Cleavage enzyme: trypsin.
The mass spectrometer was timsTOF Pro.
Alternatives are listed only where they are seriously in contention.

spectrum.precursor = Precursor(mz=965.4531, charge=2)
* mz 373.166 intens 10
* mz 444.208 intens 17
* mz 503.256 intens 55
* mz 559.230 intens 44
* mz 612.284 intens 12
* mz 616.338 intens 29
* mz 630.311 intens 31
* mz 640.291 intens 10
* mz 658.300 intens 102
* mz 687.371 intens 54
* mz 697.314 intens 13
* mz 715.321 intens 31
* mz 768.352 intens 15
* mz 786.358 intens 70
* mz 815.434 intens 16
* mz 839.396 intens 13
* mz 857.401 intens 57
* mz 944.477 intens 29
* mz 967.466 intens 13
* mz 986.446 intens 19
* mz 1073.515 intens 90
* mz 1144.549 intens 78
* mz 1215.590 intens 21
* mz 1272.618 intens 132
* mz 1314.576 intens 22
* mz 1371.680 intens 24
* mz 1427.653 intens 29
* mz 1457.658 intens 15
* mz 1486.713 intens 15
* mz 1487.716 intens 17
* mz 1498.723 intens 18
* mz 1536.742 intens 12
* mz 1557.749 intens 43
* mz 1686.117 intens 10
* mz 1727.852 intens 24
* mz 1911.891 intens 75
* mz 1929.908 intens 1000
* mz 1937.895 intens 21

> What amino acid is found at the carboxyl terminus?
That is arginine (R).

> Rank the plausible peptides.
DSGIADVGAAEEQAIAGAER
Est. probability: 99%

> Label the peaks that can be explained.
b4 (373.166), b5 (444.208), y5 (503.256), b6 (559.230), y6 (616.338), a7 (630.311), b7-H2O (640.291), b7 (658.300), y7 (687.371), b8-H2O (697.314), b8 (715.321), b9-H2O (768.352), b9 (786.358), y8 (815.434), b10-H2O (839.396), b10 (857.401), y9 (944.477), b11 (986.446), y10 (1073.515), y11 (1144.549), y12 (1215.590), y13 (1272.618), b14 (1314.576), y14 (1371.680), b15 (1427.653), y15 (1486.713), y15 isotope (1487.716), y16 (1557.749), y18 (1727.852), precursor (1929.908)

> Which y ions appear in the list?
y5, y6, y7, y8, y9, y10, y11, y12, y13, y14, y15, y16 and y18.

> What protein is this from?
Double-strand-break repair protein rad21 (PDIGIT_LOCUS7648, A0A9W4UGI2), residues 402 to 421.

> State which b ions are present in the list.
b4, b5, b6, b7, b8, b9, b10, b11, b14 and b15.

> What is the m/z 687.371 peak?
The annotation at m/z 687.371 is y7, which stands for the last 7 residues (AIAGAER), charge 1+.